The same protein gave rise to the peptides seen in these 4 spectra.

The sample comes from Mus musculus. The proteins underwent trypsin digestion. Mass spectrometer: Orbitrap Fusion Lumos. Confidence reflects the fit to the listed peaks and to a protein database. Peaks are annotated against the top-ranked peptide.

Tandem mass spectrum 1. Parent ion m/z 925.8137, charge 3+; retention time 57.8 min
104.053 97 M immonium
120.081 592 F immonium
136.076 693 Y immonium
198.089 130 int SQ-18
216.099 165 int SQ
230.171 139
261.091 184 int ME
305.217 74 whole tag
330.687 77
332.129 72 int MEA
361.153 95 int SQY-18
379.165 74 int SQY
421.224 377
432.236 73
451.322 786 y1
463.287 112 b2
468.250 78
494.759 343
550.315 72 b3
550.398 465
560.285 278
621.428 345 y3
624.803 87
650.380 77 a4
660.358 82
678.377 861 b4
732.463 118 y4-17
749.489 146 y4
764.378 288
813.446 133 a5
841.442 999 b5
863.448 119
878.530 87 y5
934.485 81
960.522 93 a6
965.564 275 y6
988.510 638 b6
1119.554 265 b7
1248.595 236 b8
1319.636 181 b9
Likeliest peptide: (+304.21)-SASQYFMEAYNTISEQAVK(+304.21)
Confidence: almost certain, 99%
Lower-ranked matches: none found

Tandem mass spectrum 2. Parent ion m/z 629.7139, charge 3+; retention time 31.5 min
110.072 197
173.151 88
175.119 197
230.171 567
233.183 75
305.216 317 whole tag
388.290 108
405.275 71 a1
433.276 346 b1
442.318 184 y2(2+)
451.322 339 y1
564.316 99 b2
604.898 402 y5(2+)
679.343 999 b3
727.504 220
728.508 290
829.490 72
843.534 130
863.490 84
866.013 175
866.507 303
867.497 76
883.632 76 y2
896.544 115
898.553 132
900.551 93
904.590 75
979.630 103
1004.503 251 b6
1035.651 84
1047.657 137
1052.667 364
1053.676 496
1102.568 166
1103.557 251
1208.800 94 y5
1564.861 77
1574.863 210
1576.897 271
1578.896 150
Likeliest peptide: (+304.21)-QMDPLDK(+304.21)K(+304.21)
Confidence: almost certain, 99%
Lower-ranked matches: none found

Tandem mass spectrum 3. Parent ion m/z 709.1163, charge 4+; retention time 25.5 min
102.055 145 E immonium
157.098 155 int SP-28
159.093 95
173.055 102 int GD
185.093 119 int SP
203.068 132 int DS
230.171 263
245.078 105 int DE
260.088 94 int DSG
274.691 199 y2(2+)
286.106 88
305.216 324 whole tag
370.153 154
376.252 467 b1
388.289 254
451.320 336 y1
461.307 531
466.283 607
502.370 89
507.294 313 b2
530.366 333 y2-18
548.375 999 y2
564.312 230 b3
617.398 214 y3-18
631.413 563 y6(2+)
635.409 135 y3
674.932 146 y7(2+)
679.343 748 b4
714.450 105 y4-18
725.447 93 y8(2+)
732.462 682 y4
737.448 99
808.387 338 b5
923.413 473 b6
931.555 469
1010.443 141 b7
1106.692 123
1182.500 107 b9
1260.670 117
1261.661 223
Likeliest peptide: (+304.21)-AMGDEDSGDSDTSPK(+304.21)PSPK(+304.21)
Confidence: almost certain, 99%
Lower-ranked matches: none found

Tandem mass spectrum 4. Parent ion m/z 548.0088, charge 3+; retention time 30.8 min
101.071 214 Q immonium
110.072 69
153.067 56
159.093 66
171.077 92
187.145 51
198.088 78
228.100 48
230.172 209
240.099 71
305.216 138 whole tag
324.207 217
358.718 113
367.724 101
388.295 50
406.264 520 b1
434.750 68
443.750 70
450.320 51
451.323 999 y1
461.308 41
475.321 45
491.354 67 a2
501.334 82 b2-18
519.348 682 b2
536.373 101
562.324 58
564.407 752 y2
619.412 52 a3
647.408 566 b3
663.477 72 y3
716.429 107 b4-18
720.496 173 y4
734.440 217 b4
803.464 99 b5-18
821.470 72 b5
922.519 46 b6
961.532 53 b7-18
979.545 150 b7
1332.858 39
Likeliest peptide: (+304.21)-TIQSSTGVIK(+304.21)
Confidence: almost certain, 99%
Lower-ranked matches: none found

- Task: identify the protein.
  Disks large-associated protein 1 (Dlgap1, Q9D415).

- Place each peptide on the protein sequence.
  SASQYFMEAYNTISEQAVK (237-255), AMGDEDSGDSDTSPKPSPK (356-374), TIQSSTGVIK (531-540), QMDPLDKK (916-923).

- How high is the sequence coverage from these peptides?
  6%, that is 56 of 992 residues.